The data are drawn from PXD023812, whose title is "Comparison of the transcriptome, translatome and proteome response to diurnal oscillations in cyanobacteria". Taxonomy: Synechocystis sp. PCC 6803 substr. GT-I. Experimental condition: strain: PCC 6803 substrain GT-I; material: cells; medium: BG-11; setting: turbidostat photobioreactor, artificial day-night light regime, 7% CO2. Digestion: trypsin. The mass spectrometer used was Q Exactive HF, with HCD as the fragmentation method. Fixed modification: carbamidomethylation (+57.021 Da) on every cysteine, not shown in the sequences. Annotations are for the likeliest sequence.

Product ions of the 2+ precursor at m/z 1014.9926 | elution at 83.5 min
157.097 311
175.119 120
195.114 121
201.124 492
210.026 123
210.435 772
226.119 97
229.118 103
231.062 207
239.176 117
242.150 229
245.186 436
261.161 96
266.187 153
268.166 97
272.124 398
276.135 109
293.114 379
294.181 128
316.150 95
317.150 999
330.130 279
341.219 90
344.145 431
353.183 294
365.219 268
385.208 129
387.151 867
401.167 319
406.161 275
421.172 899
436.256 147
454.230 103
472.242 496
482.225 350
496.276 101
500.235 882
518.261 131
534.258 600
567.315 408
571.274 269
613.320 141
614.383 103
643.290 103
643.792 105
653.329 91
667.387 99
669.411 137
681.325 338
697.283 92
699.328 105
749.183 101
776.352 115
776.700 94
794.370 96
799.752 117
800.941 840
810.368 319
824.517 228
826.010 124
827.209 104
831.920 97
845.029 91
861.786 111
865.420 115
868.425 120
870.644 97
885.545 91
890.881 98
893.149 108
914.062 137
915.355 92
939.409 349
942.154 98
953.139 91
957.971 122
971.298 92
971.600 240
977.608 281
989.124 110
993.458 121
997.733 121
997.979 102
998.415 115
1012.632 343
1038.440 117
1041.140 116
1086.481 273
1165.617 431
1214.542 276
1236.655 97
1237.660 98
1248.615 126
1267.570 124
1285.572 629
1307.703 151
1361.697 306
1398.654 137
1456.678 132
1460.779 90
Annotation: 245.186: y2, 293.114: b2, 421.172: b3, 534.258: b4, 681.325: b5, 810.368: b6, 939.409: b7, 1086.481: b8, 1214.542: b9, 1285.572: b10, 1398.654: b11, 613.320: y6-H2O, 1267.570: b10-H2O, 653.329: a5, 242.150: int. ALG, 272.124: int. GVD, 330.130: int. VDD, 341.219: int. ALGV, 344.145: int. DDI, 385.208: int. LGVD, 387.151: int. GVDD, 406.161: int. FEE, 518.261: int. EQLF
Putative peptide: YEQLFEEFQALGVDDII
Probability: 99%
Also possible: none
Bonds covered: 11 of 16
Protein match: Peroxiredoxin sll1621 (sll1621, P73728)
Position in protein: 63-79
Protein's organism: Synechocystis sp.
Neutral mass: 2027.971 Da
Order not shown by the fragments: Y1-E2, G12-D15